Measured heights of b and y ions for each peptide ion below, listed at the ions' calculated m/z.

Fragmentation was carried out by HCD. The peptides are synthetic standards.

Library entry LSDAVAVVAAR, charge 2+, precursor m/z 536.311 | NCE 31
	175.119=3 [y1]
	201.123=16 [b2]
	246.156=2 [y2]
	316.150=21 [b3]
	317.193=8 [y3]
	387.187=22 [b4]
	416.262=19 [y4]
	486.256=8 [b5]
	515.330=29 [y5]
	557.293=4 [b6]
	586.367=100 [y6]
	656.361=2 [b7]
	685.436=40 [y7]
	756.473=17 [y8]
	871.500=36 [y9]
	958.532=22 [y10]

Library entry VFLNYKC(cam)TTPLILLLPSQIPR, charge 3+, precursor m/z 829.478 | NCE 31
	175.119=4 [y1]
	247.144=12 [b2]
	272.172=6 [y2]
	349.203=5 [y6(2+)]
	360.228=3 [b3]
	385.256=2 [y3]
	405.745=1 [y7(2+)]
	474.271=2 [b4]
	513.314=1 [y4]
	564.281=2 [b9(2+)]
	600.346=3 [y5]
	612.808=4 [b10(2+)]
	637.334=4 [b5]
	669.350=13 [b11(2+)]
	697.399=100 [y6]
	725.892=9 [b12(2+)]
	782.434=2 [b13(2+)]
	810.483=27 [y7]
	923.567=21 [y8]
	925.550=2 [y16(2+)]
	1026.508=1 [b8]
	1036.651=9 [y9]
	1127.555=6 [b9]
	1149.735=3 [y10]
	1337.692=7 [b11]
	1450.776=3 [b12]

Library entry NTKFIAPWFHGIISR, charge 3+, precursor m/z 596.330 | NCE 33
	175.119=26 [y1]
	216.098=12 [b2]
	262.151=6 [y2]
	341.703=39 [y6(2+)]
	344.193=6 [b3]
	375.235=8 [y3]
	386.721=3 [b7(2+)]
	415.238=10 [y7(2+)]
	479.761=6 [b8(2+)]
	488.319=9 [y4]
	491.261=13 [b4]
	508.277=13 [y8(2+)]
	545.341=76 [y5]
	556.804=100 [y9(2+)]
	592.322=50 [y10(2+)]
	604.345=4 [b5]
	648.864=9 [y11(2+)]
	650.335=2 [b11(2+)]
	675.382=12 [b6]
	682.399=58 [y6]
	722.398=18 [y12(2+)]
	772.435=2 [b7]
	786.446=100 [y13(2+)]
	829.468=33 [y7]
	836.970=6 [y14(2+)]
	958.515=5 [b8]
	1015.547=11 [y8]
	1105.583=3 [b9]
	1112.600=26 [y9]
	1183.637=10 [y10]
	1296.721=2 [y11]

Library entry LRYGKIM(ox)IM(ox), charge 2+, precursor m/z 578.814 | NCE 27
	166.053=63 [y1]
	270.192=12 [b2]
	279.137=55 [y2]
	366.232=3 [b6(2+)]
	426.173=18 [y3]
	433.256=4 [b3]
	439.749=38 [b7(2+)]
	490.277=6 [b4]
	496.292=100 [b8(2+)]
	618.372=23 [b5]
	667.352=1 [y5]
	724.373=3 [y6]
	731.456=32 [b6]
	878.492=36 [b7]
	887.437=15 [y7]
	991.576=11 [b8]

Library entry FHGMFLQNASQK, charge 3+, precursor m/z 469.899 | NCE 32
	147.113=30 [y1]
	275.171=15 [y2]
	285.135=44 [b2]
	342.156=37 [b3]
	362.203=41 [y3]
	367.178=2 [b6(2+)]
	431.207=3 [b7(2+)]
	433.241=32 [y4]
	473.197=47 [b4]
	547.283=72 [y5]
	620.265=100 [b5]
	675.342=23 [y6]
	733.349=31 [b6]
	788.426=2 [y7]
	861.408=7 [b7]
	975.451=1 [b8]

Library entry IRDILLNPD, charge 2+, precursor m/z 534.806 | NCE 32
	231.098=100 [y2]
	270.192=1 [b2]
	345.140=4 [y3]
	385.219=3 [b3]
	498.303=5 [b4]
	611.388=21 [b5]
	724.472=28 [b6]
	838.515=84 [b7]

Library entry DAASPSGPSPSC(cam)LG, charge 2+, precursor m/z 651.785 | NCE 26
	187.071=75 [b2]
	189.123=68 [y2]
	258.108=83 [b3]
	345.140=100 [b4]
	349.154=27 [y3]
	533.239=56 [y5]
	586.247=27 [b7]
	770.332=53 [b9]
	774.345=28 [y8]
	954.416=16 [b11]
	958.430=91 [y10]
	1045.462=17 [y11]
	1114.447=51 [b12]

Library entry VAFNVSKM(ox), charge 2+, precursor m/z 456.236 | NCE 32
	166.053=75 [y1]
	171.113=68 [b2]
	294.148=50 [y2]
	318.181=12 [b3]
	381.180=100 [y3]
	432.224=15 [b4]
	480.249=47 [y4]
	594.292=47 [y5]
	741.360=45 [y6]
	812.397=20 [y7]

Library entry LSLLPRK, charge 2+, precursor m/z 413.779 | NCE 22
	147.113=2 [y1]
	201.123=45 [b2]
	257.179=2 [y4(2+)]
	313.721=48 [y5(2+)]
	314.207=22 [b3]
	357.237=81 [y6(2+)]
	400.267=95 [y3]
	427.292=8 [b4]
	513.351=58 [y4]
	626.435=100 [y5]
	680.445=3 [b6]
	713.467=70 [y6]